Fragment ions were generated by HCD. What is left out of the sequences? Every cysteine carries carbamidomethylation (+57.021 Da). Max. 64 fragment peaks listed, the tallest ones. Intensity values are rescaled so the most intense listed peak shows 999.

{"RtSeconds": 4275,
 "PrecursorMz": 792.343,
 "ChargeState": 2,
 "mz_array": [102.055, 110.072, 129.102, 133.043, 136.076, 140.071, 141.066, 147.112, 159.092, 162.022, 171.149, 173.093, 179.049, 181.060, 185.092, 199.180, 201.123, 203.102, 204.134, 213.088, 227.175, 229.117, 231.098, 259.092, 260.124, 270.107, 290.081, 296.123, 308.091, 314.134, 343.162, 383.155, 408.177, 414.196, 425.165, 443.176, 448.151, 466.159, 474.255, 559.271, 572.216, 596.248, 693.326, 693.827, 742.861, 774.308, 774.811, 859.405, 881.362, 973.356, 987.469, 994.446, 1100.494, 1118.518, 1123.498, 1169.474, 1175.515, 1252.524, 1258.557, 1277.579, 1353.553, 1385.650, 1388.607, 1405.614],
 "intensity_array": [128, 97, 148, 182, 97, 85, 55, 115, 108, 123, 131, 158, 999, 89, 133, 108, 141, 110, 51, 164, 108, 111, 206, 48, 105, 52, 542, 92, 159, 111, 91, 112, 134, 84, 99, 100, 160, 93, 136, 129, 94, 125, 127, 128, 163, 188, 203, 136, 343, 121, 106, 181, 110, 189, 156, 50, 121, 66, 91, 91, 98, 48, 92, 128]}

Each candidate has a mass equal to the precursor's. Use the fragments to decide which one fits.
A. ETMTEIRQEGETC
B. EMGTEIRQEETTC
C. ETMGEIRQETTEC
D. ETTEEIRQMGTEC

Pick D, ETTEEIRQMGTEC.

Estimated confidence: confident
Peak annotations:
a1	102.055
Imm-C(cam)	133.043
y1	179.049
a2	203.102
b2-18	213.088
b2	231.098
int EE	259.092
y2-18	290.081
y2	308.091
b3-18	314.134
b4-18	443.176
y4-18	448.151
y4	466.159
b5-18	572.216
b7	859.405
y7	881.362
b8	987.469
y8	994.446
b9-18	1100.494
b9	1118.518
y9	1123.498
b10	1175.515
y10	1252.524
b11-18	1258.557
y11	1353.553
b12-17	1388.607
b12	1405.614